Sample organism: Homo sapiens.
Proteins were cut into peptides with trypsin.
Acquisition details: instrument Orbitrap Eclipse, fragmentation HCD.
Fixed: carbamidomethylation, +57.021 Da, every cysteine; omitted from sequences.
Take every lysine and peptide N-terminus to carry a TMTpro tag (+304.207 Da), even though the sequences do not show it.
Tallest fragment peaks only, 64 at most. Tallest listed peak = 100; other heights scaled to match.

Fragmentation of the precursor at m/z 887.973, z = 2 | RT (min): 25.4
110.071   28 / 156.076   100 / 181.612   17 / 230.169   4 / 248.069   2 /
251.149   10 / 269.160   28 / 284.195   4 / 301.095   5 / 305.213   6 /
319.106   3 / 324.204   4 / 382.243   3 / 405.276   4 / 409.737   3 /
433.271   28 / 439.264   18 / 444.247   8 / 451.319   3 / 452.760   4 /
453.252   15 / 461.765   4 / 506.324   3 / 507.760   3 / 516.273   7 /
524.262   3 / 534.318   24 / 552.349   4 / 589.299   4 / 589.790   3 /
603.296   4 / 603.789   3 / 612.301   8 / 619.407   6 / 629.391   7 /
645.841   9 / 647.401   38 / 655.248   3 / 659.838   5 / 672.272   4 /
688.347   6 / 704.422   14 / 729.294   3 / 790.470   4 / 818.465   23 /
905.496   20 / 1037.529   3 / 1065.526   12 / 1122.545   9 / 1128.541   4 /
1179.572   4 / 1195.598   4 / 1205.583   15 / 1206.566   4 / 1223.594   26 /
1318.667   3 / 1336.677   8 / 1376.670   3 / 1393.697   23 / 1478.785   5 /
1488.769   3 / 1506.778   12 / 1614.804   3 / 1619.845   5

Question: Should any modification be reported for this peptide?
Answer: No modifications to list.

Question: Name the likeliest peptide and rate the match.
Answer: QTIGNSCGTIGLIH
Probability: 99%

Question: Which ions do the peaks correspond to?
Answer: 110.071 [immonium H], 156.076 [y1], 248.069 [SC internal], 251.149 [y2-H2O], 269.160 [y2], 284.195 [IGL internal], 301.095 [CGT-H2O internal], 305.213 [whole tag], 319.106 [CGT internal], 382.243 [y3], 405.276 [a1], 433.271 [b1], 439.264 [y4], 506.324 [a2], 534.318 [b2], 552.349 [y5], 619.407 [a3], 629.391 [b3-H2O], 647.401 [b3], 704.422 [b4], 790.470 [a5], 818.465 [b5], 905.496 [b6], 1037.529 [a7], 1065.526 [b7], 1122.545 [b8], 1128.541 [y11], 1195.598 [a9], 1205.583 [b9-H2O], 1206.566 [b9-NH3], 1223.594 [b9], 1318.667 [b10-H2O], 1336.677 [b10], 1376.670 [b11-NH3], 1393.697 [b11], 1478.785 [a12], 1488.769 [b12-H2O], 1506.778 [b12]

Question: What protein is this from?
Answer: Ubiquitin carboxyl-terminal hydrolase isozyme L1 (UCHL1, P09936), residues 84 to 97.